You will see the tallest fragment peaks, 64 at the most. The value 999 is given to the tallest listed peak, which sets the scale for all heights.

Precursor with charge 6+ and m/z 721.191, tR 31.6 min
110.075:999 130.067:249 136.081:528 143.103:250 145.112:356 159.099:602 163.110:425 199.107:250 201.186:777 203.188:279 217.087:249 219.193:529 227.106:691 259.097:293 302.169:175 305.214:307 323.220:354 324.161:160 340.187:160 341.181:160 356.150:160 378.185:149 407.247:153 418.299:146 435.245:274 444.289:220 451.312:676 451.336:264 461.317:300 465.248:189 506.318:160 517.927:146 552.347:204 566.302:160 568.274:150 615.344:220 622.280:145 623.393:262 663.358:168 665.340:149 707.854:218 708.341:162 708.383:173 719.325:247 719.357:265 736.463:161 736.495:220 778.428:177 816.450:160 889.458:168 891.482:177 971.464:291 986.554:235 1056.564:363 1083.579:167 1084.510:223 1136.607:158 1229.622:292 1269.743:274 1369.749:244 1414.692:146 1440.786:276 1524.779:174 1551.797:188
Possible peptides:
* [iTRAQ8plex]-RPEEIGAGDQGHMFGYATDETPELM[Oxidation]PLSHVLATK[iTRAQ8plex] 45%
* [iTRAQ8plex]-RPEEIGAGDQGHM[Oxidation]FGYATDETPELMPLSHVLATK[iTRAQ8plex] 40%
Taxon: Arachis hypogaea; Observed mass: 4321.102 Da
Fragment matches for the first candidate: 451.312 [y1] | 461.317 [b1] | 1229.622 [b9] | 623.393 [y3] | 986.554 [b6] | 736.495 [y4] | 707.854 [b11^2] | 1551.797 [b12] | 816.450 [b4] | 517.927 [b12^3] | 1414.692 [b11]

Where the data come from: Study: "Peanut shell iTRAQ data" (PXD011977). Origin (species): Arachis hypogaea. The sample: run type: fraction series; material: shell; extract: high-pH reversed-phase peptide fraction; itraq channels: mixed treatment conditions. Protein digestion was performed with trypsin. What were the spectra measured on? TripleTOF 5600.